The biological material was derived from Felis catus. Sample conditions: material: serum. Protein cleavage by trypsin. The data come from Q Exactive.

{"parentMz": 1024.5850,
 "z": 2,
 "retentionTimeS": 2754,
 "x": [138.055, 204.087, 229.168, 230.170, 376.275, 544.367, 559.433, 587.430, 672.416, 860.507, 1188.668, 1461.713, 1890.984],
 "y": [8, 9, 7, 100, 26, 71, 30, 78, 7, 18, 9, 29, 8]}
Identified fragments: 376.28 y1 +K[+229.1629], 544.37 y3 +PA, 672.42 y4 +Q, 860.51 y6 +TS, 587.43 b1 +[+229.1629]-K[+229.1629], 1188.67 b8, 559.43 a1, 230.17 tag ion
First choice: [+229.1629]-K[+229.1629]PSGSSADTSQPAK[+229.1629]
Estimated confidence: strong
Monoisotopic mass: 2047.1518 Da
Error: +1.8 ppm
Protein: Inter-alpha-trypsin inhibitor heavy chain 4 (ITIH4, A0ABI7XZM6)
Protein positions: 766-779
Protein's organism: Felis catus
Neutral mass: 2047.155 Da
Stretches of unproven order: P2-D8, T9-S10, P12-A13